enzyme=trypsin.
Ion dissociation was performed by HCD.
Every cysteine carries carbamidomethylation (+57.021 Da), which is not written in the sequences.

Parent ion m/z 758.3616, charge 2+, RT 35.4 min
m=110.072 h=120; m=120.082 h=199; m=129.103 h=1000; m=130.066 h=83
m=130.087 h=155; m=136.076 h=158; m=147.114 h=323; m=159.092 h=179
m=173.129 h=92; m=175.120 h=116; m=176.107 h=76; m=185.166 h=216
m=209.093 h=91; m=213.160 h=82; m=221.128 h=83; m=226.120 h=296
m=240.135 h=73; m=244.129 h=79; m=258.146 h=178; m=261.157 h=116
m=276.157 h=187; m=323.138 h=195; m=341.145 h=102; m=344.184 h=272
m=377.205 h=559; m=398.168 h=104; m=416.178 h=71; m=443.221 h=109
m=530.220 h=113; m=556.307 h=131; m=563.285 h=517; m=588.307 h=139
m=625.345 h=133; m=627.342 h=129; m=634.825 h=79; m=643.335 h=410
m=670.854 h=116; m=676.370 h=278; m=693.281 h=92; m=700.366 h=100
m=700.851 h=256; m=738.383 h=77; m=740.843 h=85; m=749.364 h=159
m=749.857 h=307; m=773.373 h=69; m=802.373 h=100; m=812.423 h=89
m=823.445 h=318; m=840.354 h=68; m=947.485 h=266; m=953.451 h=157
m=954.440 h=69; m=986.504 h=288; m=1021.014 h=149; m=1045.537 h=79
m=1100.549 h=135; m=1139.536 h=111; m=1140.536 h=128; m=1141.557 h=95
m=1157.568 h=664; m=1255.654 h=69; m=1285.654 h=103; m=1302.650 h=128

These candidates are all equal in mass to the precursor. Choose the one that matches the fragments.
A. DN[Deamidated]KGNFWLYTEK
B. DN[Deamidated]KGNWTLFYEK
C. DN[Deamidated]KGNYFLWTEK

The answer is DN[Deamidated]KGNYFLWTEK, option C. Matched b and y ions stand at 12 for A, 10 for B and 18 for C.

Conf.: very strong
Assignments:
- y1, 147.114
- y2, 276.157
- y3, 377.205
- y4, 563.285
- y5, 676.370
- y6, 823.445
- y7, 986.504
- y8, 1100.549
- y9, 1157.568
- y10, 1285.654
- y10++, 643.335
- y11++, 700.851
- b4, 416.178
- b5, 530.220
- b6, 693.281
- b7, 840.354
- b8, 953.451
- b9, 1139.536
- y1-H2O, 129.103
- y1-NH3, 130.087
- y2-H2O, 258.146
- y9-NH3, 1140.536
- y10-NH3++, 634.825
- b3-H2O, 341.145
- b4-H2O, 398.168
- prec-H2O++, 749.364
- prec-NH3++, 749.857
- int N[Deamidated]K, 244.129
- Imm-F, 120.082
- Imm-Y, 136.076
- Imm-W, 159.092